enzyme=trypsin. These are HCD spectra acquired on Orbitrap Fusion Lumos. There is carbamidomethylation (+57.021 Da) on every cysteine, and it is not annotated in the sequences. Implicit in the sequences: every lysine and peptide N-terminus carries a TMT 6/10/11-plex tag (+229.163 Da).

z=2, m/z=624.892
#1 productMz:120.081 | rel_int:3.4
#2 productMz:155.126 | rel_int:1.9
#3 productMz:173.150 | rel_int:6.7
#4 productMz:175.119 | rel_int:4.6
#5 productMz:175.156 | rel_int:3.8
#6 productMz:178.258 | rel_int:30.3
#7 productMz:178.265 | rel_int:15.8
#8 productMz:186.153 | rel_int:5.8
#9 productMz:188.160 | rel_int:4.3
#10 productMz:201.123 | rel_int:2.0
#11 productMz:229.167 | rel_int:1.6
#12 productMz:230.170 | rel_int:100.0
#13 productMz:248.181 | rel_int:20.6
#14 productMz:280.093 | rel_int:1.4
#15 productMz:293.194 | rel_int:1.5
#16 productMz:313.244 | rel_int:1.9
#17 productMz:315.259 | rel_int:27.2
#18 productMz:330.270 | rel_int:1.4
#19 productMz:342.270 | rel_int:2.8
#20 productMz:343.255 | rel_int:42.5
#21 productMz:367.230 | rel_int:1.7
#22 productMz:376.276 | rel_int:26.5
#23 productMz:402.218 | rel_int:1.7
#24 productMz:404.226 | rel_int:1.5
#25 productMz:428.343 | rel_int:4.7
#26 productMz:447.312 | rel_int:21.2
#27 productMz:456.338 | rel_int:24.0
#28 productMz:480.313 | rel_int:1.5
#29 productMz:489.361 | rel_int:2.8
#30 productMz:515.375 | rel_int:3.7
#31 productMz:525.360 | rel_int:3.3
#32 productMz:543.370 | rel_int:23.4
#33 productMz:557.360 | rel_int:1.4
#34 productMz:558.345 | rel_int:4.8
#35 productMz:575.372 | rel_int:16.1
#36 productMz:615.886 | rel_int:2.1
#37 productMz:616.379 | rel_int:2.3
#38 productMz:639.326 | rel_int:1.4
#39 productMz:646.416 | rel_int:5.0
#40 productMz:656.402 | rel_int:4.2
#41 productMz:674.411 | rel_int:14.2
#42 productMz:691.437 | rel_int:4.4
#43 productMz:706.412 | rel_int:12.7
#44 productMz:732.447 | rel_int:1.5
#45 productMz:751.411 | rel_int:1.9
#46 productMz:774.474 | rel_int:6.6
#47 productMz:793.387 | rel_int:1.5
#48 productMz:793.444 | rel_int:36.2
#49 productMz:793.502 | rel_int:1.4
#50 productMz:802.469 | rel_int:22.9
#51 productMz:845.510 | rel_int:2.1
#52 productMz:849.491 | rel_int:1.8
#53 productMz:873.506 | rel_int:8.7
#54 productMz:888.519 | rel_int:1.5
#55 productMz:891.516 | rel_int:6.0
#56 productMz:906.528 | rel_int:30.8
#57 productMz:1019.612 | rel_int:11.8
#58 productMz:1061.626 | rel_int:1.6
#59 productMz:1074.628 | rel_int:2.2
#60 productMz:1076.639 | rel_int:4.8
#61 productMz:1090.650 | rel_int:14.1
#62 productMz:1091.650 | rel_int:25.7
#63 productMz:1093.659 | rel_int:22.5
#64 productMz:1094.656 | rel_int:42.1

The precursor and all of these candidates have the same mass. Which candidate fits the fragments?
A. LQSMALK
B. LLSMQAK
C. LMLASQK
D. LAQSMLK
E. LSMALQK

LLSMQAK, option B. Looking at matched b and y ions, we get 7 for A, 12 for B, 4 for C, 5 for D and 4 for E.

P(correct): 99%
Assignments: 201.123 [internal-LS] | 230.170 [whole tag] | 315.259 [a1+] | 343.255 [b1+] | 376.276 [y1+] | 428.343 [a2+] | 447.312 [y2+] | 456.338 [b2+] | 515.375 [a3+] | 525.360 [b3-H2O+] | 543.370 [b3+] | 557.360 [y3-H2O+] | 558.345 [y3-NH3+] | 575.372 [y3+] | 615.886 [parent-H2O++] | 616.379 [parent-NH3++] | 646.416 [a4+] | 656.402 [b4-H2O+] | 674.411 [b4+] | 706.412 [y4+] | 774.474 [a5+] | 793.444 [y5+] | 802.469 [b5+] | 845.510 [a6+] | 873.506 [b6+] | 888.519 [y6-H2O+] | 906.528 [y6+]